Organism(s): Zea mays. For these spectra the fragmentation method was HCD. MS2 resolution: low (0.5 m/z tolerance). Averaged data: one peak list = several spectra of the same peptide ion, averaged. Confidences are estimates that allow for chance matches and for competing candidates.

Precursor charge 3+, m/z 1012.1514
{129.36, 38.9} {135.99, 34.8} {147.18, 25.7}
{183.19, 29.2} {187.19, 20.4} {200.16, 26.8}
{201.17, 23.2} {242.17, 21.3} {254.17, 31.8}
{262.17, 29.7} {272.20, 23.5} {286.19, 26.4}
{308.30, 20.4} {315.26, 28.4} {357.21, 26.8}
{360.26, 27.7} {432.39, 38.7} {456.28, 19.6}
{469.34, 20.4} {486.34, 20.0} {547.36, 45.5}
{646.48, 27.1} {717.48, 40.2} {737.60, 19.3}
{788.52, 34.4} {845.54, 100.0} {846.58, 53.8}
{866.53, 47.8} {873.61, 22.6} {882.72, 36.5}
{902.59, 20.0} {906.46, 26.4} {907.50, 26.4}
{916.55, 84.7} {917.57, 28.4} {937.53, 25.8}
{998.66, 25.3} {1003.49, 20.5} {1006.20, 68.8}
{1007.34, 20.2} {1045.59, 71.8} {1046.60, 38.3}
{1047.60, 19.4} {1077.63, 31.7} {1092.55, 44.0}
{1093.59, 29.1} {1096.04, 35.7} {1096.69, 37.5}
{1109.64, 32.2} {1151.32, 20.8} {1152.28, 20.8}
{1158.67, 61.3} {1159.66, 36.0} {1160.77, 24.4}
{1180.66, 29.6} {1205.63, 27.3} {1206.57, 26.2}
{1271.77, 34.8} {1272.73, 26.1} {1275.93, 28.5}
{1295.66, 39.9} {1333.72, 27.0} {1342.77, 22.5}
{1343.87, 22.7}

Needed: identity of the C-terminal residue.
K (lysine).

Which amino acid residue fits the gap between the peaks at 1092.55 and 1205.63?
Spacing 113.08 -> leucine or isoleucine (L/I), residue mass 113.08.

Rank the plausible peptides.
GLHFAC(+57.02)GYGELQC(+57.02)AQALLEAGAAVDAVDK (very high)

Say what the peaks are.
135.99 [imm. Y]; 147.18 [y1]; 262.17 [y2]; 308.30 [b3]; 432.39 [y4]; 547.36 [y5]; 646.48 [y6]; 717.48 [y7]; 788.52 [y8]; 845.54 [y9]; 846.58 [y9+i]; 873.61 [b16-H2O^2]; 882.72 [b16^2]; 906.46 [b8]; 916.55 [y10]; 917.57 [y10+i]; 1006.20 [precursor-H2O^3]; 1045.59 [y11]; 1046.60 [y11+i]; 1092.55 [b10]; 1093.59 [b10+i]; 1158.67 [y12]; 1205.63 [b11]; 1206.57 [b11+i]; 1271.77 [y13]; 1272.73 [y13+i]; 1333.72 [b12]; 1342.77 [y14]; 1343.87 [y14+i]